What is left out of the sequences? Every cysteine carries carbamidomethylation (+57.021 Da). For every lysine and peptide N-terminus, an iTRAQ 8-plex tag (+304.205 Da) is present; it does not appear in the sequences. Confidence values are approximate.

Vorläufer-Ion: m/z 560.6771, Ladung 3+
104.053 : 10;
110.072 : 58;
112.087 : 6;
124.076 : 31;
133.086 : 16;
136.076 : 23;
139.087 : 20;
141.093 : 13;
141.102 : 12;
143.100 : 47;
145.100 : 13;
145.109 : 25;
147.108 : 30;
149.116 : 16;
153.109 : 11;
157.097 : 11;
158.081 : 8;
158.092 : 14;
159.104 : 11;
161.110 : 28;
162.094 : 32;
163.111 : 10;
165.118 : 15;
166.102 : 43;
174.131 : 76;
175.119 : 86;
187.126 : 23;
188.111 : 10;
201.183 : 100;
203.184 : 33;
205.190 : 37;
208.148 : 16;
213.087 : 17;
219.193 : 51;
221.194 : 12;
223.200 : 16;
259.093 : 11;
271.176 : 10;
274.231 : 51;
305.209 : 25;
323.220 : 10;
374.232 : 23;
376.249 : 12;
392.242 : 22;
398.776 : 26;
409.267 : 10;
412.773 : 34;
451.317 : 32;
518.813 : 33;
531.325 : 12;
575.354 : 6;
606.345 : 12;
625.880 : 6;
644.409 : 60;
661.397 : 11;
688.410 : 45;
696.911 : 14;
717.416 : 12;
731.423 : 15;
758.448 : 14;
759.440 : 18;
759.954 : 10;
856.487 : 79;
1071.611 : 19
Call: SKPDLTAALR - 99%
Modified residues: only the fixed ones
Formula: C60[13C]14H130N20[15N]2O21
Monoisotopic mass: 1679.0191 Da
Precursor error: -5.7 ppm
Matched intensity: 30%
Bonds covered: 9 of 9
Neutral mass: 1679.009 Da
Cleavage: one end was not made by the enzyme
Residues whose order the peaks leave open: none
Peaks accounted for: 175.12 y1+, 531.33 y5+, 644.41 y6+, 759.44 y7+, 856.49 y8+, 392.24 b1+, 412.77 b2++, 518.81 b4++, 575.35 b5++, 625.88 b6++, 661.40 b7++, 696.91 b8++, 158.09 y1-NH3+, 271.18 y2-NH3+, 688.41 b8-NH3++, 112.09 Imm-R-NH3, 305.21 whole tag

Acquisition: Proteolysis: trypsin. The spectra were recorded on Q Exactive.